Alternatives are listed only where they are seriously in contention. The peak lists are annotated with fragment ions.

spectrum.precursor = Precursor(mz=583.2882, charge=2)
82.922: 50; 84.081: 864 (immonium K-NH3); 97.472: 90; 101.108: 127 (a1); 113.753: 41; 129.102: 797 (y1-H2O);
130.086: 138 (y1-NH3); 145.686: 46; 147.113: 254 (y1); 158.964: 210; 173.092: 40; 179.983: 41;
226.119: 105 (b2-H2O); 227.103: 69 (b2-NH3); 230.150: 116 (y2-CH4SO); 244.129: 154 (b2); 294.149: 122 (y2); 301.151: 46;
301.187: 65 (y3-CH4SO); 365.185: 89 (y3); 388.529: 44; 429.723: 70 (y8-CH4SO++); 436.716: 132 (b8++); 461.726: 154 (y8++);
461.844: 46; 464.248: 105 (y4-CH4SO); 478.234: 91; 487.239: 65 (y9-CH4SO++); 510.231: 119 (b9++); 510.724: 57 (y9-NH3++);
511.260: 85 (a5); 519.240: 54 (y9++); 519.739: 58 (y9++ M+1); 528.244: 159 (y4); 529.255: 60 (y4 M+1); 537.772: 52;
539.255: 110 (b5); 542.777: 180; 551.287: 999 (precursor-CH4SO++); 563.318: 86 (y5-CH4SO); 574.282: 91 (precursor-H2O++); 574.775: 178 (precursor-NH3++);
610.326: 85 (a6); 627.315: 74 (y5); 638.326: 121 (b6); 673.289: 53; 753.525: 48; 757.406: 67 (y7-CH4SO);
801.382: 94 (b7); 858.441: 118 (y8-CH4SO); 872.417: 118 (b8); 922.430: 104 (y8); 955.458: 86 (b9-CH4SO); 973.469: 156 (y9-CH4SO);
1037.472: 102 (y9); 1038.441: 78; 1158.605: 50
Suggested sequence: KDTGHVYAM(+15.99)K
Confidence in the match: firm
Theoretical neutral mass: 1164.5597 Da | Share of listed intensity explained: 85% | Bonds covered: 7 of 9 | Protein's organism: Homo sapiens | Residues whose order the peaks leave open: T3-H5

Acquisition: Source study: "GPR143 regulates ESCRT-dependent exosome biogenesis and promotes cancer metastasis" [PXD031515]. The origin of the sample is Homo sapiens. Analysis was carried out on Q Exactive.